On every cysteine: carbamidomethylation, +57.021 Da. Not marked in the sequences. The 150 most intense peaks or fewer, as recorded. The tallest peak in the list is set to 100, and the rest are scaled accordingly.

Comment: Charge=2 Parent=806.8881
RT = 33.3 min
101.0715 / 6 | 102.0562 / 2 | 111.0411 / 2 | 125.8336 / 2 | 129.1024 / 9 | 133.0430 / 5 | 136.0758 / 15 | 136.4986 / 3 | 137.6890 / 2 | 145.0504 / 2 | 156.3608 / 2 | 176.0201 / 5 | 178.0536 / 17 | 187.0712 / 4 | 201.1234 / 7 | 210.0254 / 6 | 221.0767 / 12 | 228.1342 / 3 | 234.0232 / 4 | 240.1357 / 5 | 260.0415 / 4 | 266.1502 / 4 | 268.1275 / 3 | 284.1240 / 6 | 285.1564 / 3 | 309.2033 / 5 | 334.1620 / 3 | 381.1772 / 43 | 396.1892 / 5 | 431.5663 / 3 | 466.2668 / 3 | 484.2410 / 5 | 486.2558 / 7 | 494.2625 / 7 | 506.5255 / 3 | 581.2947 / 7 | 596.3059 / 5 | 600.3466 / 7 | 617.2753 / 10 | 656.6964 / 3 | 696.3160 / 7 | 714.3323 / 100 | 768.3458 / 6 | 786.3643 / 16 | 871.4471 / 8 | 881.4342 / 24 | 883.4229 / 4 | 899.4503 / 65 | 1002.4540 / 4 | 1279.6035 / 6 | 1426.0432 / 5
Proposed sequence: EGVQKEDIPPADLSD (confidence 0.90)
PTMs: none
Precursor mass error: -0.7 ppm
Explained intensity: 75%
Backbone bonds with an ion: 6 of 14
Stretches of unproven order: E1-G2, V3-D7, P10-D12, S14-D15
Interpreted peaks: 221.0767 y2; 334.1620 y3; 617.2753 y6; 714.3323 y7; 187.0712 b2; 786.3643 b7; 899.4503 b8; 1279.6035 b12; 696.3160 y7-H2O; 268.1275 b3-H2O; 396.1892 b4-H2O; 768.3458 b7-H2O; 881.4342 b8-H2O; 102.0562 a1; 871.4471 a8; 201.1234 int LS; 228.1342 int VQ; 266.1502 int PPA; 284.1240 int PAD; 285.1564 int GVQ; 381.1772 int PPAD; 484.2410 int PADLS; 486.2558 int KEDI; 494.2625 int PPADL; 581.2947 int PPADLS; 101.0715 Imm-Q

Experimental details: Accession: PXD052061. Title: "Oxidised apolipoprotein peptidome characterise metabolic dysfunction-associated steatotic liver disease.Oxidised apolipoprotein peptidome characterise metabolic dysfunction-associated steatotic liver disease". The biological material was derived from Homo sapiens. Sample details: material: serum. No digest: the peptides were measured without adding a protease. MS used: Q Exactive.